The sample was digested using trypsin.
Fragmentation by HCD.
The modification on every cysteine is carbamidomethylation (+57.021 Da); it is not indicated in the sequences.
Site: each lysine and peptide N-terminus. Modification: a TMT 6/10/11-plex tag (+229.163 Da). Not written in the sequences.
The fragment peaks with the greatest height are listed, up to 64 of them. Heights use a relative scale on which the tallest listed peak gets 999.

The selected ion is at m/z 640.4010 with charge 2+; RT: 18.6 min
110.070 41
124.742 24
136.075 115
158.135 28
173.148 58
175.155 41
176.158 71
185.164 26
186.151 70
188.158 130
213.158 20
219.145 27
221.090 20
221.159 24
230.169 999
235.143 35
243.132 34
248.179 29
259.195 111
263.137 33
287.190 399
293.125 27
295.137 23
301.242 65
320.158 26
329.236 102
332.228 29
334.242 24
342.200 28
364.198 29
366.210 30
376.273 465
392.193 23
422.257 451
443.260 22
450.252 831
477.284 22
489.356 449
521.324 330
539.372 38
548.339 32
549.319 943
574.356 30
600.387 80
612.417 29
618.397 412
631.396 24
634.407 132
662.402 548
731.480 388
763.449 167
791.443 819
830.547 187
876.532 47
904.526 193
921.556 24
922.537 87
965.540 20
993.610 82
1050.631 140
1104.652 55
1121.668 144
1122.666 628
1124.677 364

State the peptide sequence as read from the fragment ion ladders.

Taking the precursor at m/z 640.4010 with its charge of 2+, we get a neutral mass of 1278.787 Da.

Starting from water plus a proton (19.018), the y series reads from the C-terminus:
y1 376.273: +357.255 = K(+229.16)
y2 489.356: +113.083 = L/I
y3 618.397: +129.041 = E
y4 731.480: +113.083 = L/I
y5 830.547: +99.067 = V
y6 993.610: +163.063 = Y
End of the y ladder to MH+: 286.18 = G with the terminal +229.16

Take a proton (1.007) as the start and read the b series from the N-terminus:
b1 287.190: +286.183 = G with the terminal +229.16
b2 450.252: +163.062 = Y
b3 549.319: +99.067 = V
b4 662.402: +113.083 = L/I
b5 791.443: +129.041 = E
b6 904.526: +113.083 = L/I
From the final b ion to the full peptide (MH+, water subtracted): 357.26 = K(+229.16)

The peptide that matches is GYVIELK, with a calculated mass of 1278.795 Da. The steps do not tell L from I, so the letters chosen there are not shown by the ladders.

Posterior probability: 99%
Fragment ions: imm Y (136.08), int(VI-CO) (185.16), int(VI) (213.16), whole tag (230.17), int(YV-CO) (235.14), int(IE) (243.13), a1 (259.20), int(YV) (263.14), b1 (287.19), int(VIE) (342.20), y1 (376.27), a2 (422.26), b2 (450.25), y2 (489.36), a3 (521.32), b3 (549.32), y3-H2O (600.39), y3 (618.40), prec-H2O^2+ (631.40), a4 (634.41), b4 (662.40), y4 (731.48), a5 (763.45), b5 (791.44), y5 (830.55), a6 (876.53), b6 (904.53), y6 (993.61)